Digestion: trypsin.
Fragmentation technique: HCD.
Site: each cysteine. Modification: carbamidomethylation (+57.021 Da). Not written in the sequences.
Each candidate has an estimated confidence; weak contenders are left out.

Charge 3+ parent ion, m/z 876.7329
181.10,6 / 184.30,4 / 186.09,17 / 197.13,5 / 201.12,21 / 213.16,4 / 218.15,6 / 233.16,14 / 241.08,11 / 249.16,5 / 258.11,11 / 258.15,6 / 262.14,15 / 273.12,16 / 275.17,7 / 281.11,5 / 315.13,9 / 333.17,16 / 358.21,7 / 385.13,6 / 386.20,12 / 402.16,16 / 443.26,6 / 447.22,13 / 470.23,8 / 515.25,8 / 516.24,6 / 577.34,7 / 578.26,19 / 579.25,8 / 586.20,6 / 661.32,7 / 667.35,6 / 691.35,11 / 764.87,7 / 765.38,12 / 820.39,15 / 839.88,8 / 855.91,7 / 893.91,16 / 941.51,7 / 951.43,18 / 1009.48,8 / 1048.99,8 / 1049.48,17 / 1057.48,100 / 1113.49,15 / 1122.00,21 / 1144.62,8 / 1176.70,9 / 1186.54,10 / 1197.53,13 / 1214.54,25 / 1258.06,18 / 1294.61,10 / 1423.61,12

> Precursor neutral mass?
2627.177 Da, where the mass equals 3 times (m/z − 1.00728).

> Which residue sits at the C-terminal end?
Lysine (K).

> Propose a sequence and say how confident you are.
ISGQEPDDEEYREFLELMNADK (very high, 99%)

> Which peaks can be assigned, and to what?
int(GQ) (186.09), b2 (201.12), int(QE) (258.11), b3 (258.15), y2 (262.14), int(SGQ) (273.12), int(GQE) (315.13), y3 (333.17), a4 (358.21), b4 (386.20), int(SGQE) (402.16), y4 (447.22), b5 (515.25), y5 (578.26), y6 (691.35), y12^2+ (764.87), y7 (820.39), y14^2+ (893.91), y15^2+ (951.43), y17^2+ (1057.48), y18-NH3^2+ (1113.49), y18^2+ (1122.00), y20^2+ (1214.54), y21^2+ (1258.06)

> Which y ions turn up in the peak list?
y2, y3, y4, y5, y6, y7, y12, y14, y15, y17, y18, y20 and y21.

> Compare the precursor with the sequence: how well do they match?
We calculate m/z 876.7305, so the error is +2.7 ppm.